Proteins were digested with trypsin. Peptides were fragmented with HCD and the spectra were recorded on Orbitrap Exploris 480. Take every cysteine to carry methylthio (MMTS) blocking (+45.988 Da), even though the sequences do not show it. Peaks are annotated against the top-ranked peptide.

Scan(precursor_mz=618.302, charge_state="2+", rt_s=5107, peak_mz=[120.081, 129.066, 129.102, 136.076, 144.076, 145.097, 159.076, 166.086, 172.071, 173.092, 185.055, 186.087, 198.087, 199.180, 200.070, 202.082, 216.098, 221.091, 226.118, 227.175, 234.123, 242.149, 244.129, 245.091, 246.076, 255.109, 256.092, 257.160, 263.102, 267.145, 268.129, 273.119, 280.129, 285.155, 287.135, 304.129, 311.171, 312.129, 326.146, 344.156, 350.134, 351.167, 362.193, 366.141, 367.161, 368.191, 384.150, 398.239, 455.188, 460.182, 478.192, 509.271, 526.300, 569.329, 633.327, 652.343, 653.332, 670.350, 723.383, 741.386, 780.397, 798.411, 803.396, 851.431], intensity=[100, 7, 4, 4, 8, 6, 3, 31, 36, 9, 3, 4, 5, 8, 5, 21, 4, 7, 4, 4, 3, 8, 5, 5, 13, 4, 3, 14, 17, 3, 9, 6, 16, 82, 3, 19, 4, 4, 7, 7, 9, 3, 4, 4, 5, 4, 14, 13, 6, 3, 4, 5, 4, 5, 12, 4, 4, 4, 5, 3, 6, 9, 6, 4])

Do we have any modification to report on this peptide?
None to report.

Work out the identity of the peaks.
120.081  immonium F
129.066  AG internal
144.076  a2
159.076  SA internal
166.086  y1
172.071  b2
186.087  QG internal
198.087  GSA-H2O internal
199.180  LL-CO internal
202.082  SN internal
216.098  GSA internal
227.175  LL internal
242.149  LQ internal
255.109  QGS-H2O internal
257.160  a3
263.102  y2-NH3
267.145  b3-H2O
268.129  b3-NH3
273.119  QGS internal
280.129  y2
285.155  b3
287.135  SAGA internal
344.156  QGSA internal
350.134  y3-NH3
367.161  y3
398.239  b4
478.192  y5-NH3
509.271  b5-NH3
526.300  b5
652.343  b7-H2O
670.350  b7
723.383  b8-H2O
741.386  b8
780.397  b9-H2O
798.411  b9
851.431  b10-H2O

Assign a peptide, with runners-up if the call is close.
NGLLQGSAGASNF
Match confidence: 99%

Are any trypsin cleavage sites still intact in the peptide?
No missed sites.

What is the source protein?
Band 7 domain-containing protein (AXG93_2931s1000, A0A176VVM3), residues 268 to 280.

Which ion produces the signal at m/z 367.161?
You are looking at y3 at m/z 367.161, which corresponds to the last 3 residues (SNF), charge 1+.

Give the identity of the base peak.
The signal at m/z 120.081 corresponds to immonium F, namely the immonium ion of phenylalanine.